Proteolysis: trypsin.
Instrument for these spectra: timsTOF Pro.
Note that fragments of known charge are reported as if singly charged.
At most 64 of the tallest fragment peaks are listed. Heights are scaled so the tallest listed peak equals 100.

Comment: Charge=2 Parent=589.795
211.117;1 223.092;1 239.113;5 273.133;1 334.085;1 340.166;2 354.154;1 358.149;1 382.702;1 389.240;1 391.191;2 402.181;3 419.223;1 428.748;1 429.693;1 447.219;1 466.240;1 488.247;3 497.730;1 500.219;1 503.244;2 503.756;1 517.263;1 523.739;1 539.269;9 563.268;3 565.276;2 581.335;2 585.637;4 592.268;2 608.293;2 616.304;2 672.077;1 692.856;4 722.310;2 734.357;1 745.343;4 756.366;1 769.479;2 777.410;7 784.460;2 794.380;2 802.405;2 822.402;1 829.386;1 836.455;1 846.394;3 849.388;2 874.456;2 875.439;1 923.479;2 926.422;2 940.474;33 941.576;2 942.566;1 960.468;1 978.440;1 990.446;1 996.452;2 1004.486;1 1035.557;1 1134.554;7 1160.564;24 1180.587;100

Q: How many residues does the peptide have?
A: 8 residues long.

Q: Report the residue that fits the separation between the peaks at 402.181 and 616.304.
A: The residue mass of lysine (K) with hydroxyisobutyrylation is 214.132, which matches the gap of 214.123.

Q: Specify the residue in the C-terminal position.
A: Lysine (K).

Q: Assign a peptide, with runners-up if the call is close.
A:
#1 THYK[hydroxyisobutyryl]ETWK (prob. 90%)

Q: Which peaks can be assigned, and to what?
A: 211.117 (a2); 239.113 (b2); 402.181 (b3); 539.269 (y7++); 608.293 (int. YK[hydroxyisobutyryl]ET); 616.304 (b4); 745.343 (b5); 777.410 (y5); 846.394 (b6); 940.474 (y6)

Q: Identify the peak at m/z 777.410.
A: Ion y5 is the peak at m/z 777.410: the last 5 residues (KETWK), charge 1+.